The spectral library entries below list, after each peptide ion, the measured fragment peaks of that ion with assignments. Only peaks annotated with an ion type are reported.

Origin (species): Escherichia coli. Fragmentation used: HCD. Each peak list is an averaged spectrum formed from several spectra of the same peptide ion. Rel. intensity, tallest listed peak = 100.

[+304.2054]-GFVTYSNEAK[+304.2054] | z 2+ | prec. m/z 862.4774
136.076	13	immonium Y
305.212	51	intact tag
362.232	100	b1
451.316	76	y1
481.305	55	a2
509.299	80	b2
522.357	34	y2
608.370	59	b3
633.380	14	y3-18
709.415	27	b4
765.432	13	y4
854.464	15	b5-18
Conf.: 99%

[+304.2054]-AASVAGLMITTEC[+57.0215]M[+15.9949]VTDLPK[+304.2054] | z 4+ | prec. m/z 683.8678
102.056	11	immonium E
104.054	33	immonium M
133.044	10	immonium C(cam)
274.690	46	y2^2
305.212	13	intact tag
376.251	13	b1
447.289	8	b2
451.319	47	y1
516.309	12	b3-18
534.321	17	b3
548.373	100	y2
633.392	18	b4
661.461	10	y3
704.426	13	b5
761.449	55	b6
874.535	34	b7
877.541	13	y5
1005.576	18	b8
Conf.: 98%

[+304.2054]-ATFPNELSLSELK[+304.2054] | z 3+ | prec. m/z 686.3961
102.056	35	immonium E
173.129	20	LS-28 internal
201.125	23	LS internal
212.104	39	PN internal
305.211	26	intact tag
341.147	46	PNE internal
376.248	38	b1
451.318	94	y1
459.288	18	b2-18
477.297	34	b2
564.402	48	y2
596.373	16	a3
606.356	24	b3-18
624.367	100	b3
693.448	16	y3
780.479	42	y4
835.462	26	b5
964.506	49	b6
980.597	14	y6
1146.612	20	b8-18
Conf.: 99%

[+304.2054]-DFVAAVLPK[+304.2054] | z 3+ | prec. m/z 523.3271
274.689	54	y2^2
305.212	13	intact tag
420.239	38	b1
451.318	51	y1
539.315	9	a2
548.372	100	y2
567.309	51	b2
638.383	7	a3
661.456	6	y3
666.378	51	b3
737.416	63	b4
780.458	6	a5
808.454	75	b5
907.523	19	b6
Conf.: 99%

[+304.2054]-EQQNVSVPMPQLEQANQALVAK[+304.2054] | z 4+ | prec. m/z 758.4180
101.072	40	immonium Q
102.056	18	immonium E
226.120	54	PQ internal
305.211	31	intact tag
339.206	19	PQL internal
434.255	52	b1
451.319	100	y1
522.359	80	y2
562.311	31	b2
621.424	47	y3
690.377	27	b3
734.511	31	y4
804.414	41	b4
903.486	23	b5
972.510	45	b6-18
990.517	27	b6
1071.581	19	b7-18
1089.584	32	b7
Conf.: 99%